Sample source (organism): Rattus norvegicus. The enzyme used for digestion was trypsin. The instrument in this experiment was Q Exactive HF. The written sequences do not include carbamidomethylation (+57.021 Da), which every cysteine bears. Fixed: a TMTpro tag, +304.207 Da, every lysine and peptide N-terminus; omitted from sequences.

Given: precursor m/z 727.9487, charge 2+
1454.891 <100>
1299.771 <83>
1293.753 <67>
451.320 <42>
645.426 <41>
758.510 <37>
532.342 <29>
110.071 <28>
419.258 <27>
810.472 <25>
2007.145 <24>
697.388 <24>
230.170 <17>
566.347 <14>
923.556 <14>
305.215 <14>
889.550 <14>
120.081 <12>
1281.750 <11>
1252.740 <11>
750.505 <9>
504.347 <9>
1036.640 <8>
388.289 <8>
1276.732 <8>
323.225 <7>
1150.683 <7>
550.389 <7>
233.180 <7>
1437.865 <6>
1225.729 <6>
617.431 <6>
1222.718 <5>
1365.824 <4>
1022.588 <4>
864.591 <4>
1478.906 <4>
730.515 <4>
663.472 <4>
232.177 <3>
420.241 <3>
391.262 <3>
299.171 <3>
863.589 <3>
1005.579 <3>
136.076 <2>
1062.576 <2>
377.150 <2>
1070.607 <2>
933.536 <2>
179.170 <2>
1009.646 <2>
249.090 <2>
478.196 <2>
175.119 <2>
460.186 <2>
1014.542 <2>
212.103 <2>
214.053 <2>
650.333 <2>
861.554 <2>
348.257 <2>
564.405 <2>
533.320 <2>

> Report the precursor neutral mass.
From (m/z − 1.00728) × 2 we get 1453.883 Da.

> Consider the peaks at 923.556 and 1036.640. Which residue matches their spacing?
The spacing comes out at 113.084. That corresponds to leucine or isoleucine (L/I), residue mass 113.084.

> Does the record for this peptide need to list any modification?
Modifications to report: none.

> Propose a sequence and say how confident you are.
NLLLMDK
Assignment confidence: 99%

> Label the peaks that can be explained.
[(305.215, "intact tag"), (391.262, "a1"), (419.258, "b1"), (451.320, "y1"), (504.347, "a2"), (532.342, "b2"), (566.347, "y2"), (617.431, "a3"), (645.426, "b3"), (697.388, "y3"), (730.515, "a4"), (758.510, "b4"), (810.472, "y4"), (861.554, "a5"), (889.550, "b5"), (923.556, "y5"), (1036.640, "y6"), (1454.891, "prec")]

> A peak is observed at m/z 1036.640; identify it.
m/z 1036.640 represents y6, namely the last 6 residues (LLLMDK), charge 1+.

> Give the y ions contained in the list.
y1, y2, y3, y4, y5 and y6.

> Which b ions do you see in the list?
b1, b2, b3, b4 and b5.

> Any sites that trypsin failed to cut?
No missed sites.